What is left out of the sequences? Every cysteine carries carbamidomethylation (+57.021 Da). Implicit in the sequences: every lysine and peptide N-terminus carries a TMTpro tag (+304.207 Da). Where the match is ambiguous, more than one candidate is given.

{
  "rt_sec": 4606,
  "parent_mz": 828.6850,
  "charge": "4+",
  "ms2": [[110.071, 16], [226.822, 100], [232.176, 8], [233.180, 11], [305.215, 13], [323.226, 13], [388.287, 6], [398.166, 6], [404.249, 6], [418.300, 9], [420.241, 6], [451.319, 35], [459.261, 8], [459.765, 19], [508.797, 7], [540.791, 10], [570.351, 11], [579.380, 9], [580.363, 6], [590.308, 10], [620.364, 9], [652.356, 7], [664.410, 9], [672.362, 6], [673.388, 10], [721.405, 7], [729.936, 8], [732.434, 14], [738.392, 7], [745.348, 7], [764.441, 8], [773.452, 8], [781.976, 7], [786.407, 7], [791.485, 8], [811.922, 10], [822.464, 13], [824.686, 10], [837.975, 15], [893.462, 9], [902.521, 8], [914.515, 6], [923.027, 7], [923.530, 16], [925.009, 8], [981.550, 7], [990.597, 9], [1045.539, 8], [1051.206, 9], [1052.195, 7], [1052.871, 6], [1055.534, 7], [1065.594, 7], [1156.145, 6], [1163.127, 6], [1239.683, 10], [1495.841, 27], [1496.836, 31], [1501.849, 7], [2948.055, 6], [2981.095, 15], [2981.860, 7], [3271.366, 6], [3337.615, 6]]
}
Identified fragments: 451.319 y(1)+ +K, 579.380 y(2)+ +Q, 822.464 y(4)+ +NE, 590.308 y(7)++ +GYH, 1055.534 y(16)++, 732.434 b(4)+, 902.521 b(6)+ +VA, 1065.594 b(7)+ +Y, 652.356 b(9)++ +HT, 811.922 b(12)++ +GN[Deamidated]F, 925.009 b(14)++ +LL, 981.550 b(15)++ +I, 672.362 b(10)-NH3++, 110.071 immonium H, 305.215 cleaved tag
Call: AVEQVAYHTGN[Deamidated]FLLIGNGYHNEQK
Reliability: 65%
Alternative assignments: AVEQVAYHTGNFLLIGN[Deamidated]GYHNEQK, probability 30%
Same sequence; the site is what is uncertain.
Measured neutral mass: 3310.711 Da

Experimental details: The proteins underwent trypsin digestion. Instrument = Orbitrap Fusion Lumos.